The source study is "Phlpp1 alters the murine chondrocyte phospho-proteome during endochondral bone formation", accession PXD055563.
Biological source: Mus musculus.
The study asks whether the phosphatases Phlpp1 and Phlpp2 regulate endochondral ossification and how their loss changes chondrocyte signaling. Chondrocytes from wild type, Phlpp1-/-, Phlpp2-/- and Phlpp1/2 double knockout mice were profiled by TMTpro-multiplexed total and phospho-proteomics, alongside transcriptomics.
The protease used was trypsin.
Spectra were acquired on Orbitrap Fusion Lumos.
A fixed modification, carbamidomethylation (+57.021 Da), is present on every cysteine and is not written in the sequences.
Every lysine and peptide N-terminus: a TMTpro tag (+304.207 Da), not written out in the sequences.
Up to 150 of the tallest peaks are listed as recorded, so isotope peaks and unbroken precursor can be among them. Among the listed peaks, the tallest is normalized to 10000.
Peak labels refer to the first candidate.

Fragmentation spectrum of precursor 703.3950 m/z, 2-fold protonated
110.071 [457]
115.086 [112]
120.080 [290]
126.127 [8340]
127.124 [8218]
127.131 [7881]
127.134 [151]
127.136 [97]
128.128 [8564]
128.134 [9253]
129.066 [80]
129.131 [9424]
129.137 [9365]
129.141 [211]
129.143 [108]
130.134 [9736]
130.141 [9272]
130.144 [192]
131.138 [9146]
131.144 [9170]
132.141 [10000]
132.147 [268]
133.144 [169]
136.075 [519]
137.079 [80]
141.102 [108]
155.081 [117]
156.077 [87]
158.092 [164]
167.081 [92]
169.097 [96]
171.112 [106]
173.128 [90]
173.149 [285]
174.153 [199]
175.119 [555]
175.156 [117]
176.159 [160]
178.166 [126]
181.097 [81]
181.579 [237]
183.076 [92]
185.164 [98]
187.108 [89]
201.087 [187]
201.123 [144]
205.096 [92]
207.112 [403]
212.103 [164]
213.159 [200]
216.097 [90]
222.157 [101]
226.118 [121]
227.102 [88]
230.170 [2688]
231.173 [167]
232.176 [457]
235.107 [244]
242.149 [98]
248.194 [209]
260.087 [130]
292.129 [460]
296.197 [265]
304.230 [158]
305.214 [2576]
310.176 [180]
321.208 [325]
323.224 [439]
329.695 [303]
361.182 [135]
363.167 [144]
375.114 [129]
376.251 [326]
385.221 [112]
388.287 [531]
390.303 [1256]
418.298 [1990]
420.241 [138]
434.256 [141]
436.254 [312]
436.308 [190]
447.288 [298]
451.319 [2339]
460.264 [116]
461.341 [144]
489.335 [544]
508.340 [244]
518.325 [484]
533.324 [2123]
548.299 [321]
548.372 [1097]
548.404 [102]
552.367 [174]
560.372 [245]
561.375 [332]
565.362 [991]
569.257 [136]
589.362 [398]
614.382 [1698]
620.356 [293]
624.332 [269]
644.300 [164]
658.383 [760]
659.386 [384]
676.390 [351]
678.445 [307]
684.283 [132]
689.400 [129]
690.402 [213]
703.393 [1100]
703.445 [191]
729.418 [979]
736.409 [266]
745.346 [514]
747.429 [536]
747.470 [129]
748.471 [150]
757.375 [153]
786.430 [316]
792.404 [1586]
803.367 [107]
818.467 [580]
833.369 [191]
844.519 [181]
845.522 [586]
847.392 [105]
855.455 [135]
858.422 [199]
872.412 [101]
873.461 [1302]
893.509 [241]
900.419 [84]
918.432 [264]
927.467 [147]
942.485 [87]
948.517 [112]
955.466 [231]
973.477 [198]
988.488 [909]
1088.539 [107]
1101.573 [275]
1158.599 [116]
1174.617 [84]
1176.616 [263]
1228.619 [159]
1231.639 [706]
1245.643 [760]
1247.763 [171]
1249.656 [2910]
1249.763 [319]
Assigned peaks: y1 +K 451.319 | y2 +Y 614.382 | y4 +GD 786.430 | y5 +S 873.461 | y6 +N[Deamidated] 988.488 | b1 +L 418.298 | b2 +N[Deamidated] 533.324 | b3 +S 620.356 | b5 +GD 792.404 | b6 +Y 955.466 | y5-H2O 855.455 | a1 390.303 | a6 927.467 | precursor^2 703.393 | int. N[Deamidated]SG 260.087 | int. N[Deamidated]SGD 375.114 | Y immonium 136.075 | whole tag 305.214 | reporter 126.127 | reporter 127.124 | reporter 127.131 | reporter 127.134 | reporter 127.136 | reporter 128.128 | reporter 128.134 | reporter 129.131 | reporter 129.137 | reporter 129.141 | reporter 129.143 | reporter 130.134 | reporter 130.141 | reporter 130.144 | reporter 131.138 | reporter 131.144 | reporter 132.141 | reporter 132.147 | reporter 133.144 | Y immonium 13C 137.079
Candidates:
* LN[Deamidated]SGDYK (very high)
PTMs: deamidation on N2
Elemental formula: C50[13C]14H102N10[15N]4O20
Calculated mass: 1404.7746 Da
Precursor mass error: +0.6 ppm
Species: Mus musculus
Precursor neutral mass: 1404.775 Da
Order not fixed by the main ion series: G4-D5